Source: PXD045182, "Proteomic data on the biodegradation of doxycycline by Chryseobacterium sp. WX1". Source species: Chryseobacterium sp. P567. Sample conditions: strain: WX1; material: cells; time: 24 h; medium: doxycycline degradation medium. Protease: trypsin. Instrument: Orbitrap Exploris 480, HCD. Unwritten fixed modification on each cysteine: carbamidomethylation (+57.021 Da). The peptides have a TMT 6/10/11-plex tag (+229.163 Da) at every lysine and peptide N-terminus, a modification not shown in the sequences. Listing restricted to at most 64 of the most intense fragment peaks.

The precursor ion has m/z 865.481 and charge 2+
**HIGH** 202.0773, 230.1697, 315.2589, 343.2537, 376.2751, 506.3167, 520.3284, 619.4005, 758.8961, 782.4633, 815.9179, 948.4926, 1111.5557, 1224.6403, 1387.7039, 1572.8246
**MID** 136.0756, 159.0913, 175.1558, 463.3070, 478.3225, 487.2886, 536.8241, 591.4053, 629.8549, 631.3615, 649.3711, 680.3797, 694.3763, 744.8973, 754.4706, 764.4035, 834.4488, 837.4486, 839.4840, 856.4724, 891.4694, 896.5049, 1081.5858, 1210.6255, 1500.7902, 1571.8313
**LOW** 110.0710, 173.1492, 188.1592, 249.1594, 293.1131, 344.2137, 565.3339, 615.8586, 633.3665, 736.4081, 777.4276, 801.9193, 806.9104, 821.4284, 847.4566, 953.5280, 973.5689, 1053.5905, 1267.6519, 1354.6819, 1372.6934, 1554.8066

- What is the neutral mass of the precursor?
  Applying (m/z − 1.00728) × 2 yields 1728.947 Da.

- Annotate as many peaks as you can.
  376.2751: y1 +K | 463.3070: y2 +S | 520.3284: y3 +G | 649.3711: y4 +E | 777.4276: y5 +Q | 834.4488: y6 +G | 891.4694: y7 +G | 948.4926: y8 +G | 1111.5557: y9 +Y | 1224.6403: y10 +L | 1387.7039: y11 +Y | 343.2537: b1 +I | 506.3167: b2 +Y | 619.4005: b3 +L | 782.4633: b4 +Y | 839.4840: b5 +G | 896.5049: b6 +G | 953.5280: b7 +G | 1081.5858: b8 +Q | 1210.6255: b9 +E | 1267.6519: b10 +G | 1354.6819: b11 +S | 631.3615: y4-H2O | 315.2589: a1 | 478.3225: a2 | 591.4053: a3 | 754.4706: a4 | 1053.5905: a8 | 856.4724: precursor-H2O++ | 136.0756: immonium Y | 230.1697: intact tag

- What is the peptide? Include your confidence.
  IYLYGGGQEGSK, very high, 99%

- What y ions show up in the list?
  y1, y2, y3, y4, y5, y6, y7, y8, y9, y10 and y11.

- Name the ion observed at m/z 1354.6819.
  The peak at m/z 1354.6819 comes from b11, that is, the first 11 residues (IYLYGGGQEGS), charge 1+.

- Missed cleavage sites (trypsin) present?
  Missed cleavages: none.

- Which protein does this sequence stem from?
  Alpha/beta hydrolase (EG352_04510, A0AAD0YTZ4, Chryseobacterium indologenes), residues 291 to 302; it is shared, with other genes numbering 5.